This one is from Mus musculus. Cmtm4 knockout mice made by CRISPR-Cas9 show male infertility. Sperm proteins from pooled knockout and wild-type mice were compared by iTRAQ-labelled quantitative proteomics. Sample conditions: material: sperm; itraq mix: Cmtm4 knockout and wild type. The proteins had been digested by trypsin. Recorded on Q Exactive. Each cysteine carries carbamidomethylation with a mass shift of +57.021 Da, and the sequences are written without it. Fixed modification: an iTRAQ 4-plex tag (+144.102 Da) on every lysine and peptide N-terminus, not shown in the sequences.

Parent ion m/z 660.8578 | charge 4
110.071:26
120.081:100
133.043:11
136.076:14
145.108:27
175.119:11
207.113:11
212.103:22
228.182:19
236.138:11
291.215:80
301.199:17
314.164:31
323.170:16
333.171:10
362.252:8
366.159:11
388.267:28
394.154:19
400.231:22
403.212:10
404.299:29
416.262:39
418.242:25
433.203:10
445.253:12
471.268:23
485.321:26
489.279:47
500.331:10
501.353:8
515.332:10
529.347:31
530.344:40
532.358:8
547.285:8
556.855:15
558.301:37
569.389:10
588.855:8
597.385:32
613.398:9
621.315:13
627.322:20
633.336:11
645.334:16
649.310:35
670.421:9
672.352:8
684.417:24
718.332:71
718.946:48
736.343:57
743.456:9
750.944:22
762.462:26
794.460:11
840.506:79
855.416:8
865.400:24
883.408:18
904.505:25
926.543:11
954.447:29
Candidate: ATTACSFAVSPNLKPM(+15.99)QQIK
How sure: almost certain, 99%
Molecular formula: C107[13C]9H194N29[15N]3O33S2
Share of listed intensity explained: 62%
Backbone bonds with an ion: 13 of 19
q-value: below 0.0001
Observed mass: 2639.402 Da
Fragment assignments:
110.071:26 ?
120.081:100 F immonium
133.043:11 C(cam) immonium
136.076:14 ?
145.108:27 tag ion
175.119:11 ?
207.113:11 ?
212.103:22 int. PN
228.182:19 ?
236.138:11 ?
291.215:80 y1
301.199:17 ?
314.164:31 ?
323.170:16 ?
333.171:10 ?
362.252:8 ?
366.159:11 ?
388.267:28 ?
394.154:19 ?
400.231:22 b3-H2O
403.212:10 ?
404.299:29 y2
416.262:39 ?
418.242:25 b3
433.203:10 ?
445.253:12 ?
471.268:23 b4-H2O
485.321:26 ?
489.279:47 b4
500.331:10 int. NLK
501.353:8 ?
515.332:10 y3-NH3
529.347:31 ?
530.344:40 ?
532.358:8 y3
547.285:8 ?
556.855:15 y7-CH4SO 2+
558.301:37 ?
569.389:10 ?
588.855:8 y7 2+
597.385:32 int. PNLK
613.398:9 ?
621.315:13 a5
627.322:20 ?
633.336:11 ?
645.334:16 ?
649.310:35 b5
670.421:9 ?
672.352:8 ?
684.417:24 ?
718.332:71 b6-H2O
718.946:48 y10-CH4SO 2+
736.343:57 b6
743.456:9 y5-CH4SO
750.944:22 y10 2+
762.462:26 y11-CH4SO 2+
794.460:11 y11 2+
840.506:79 y6-CH4SO
855.416:8 a7
865.400:24 b7-H2O
883.408:18 b7
904.505:25 y6
926.543:11 ?
954.447:29 b8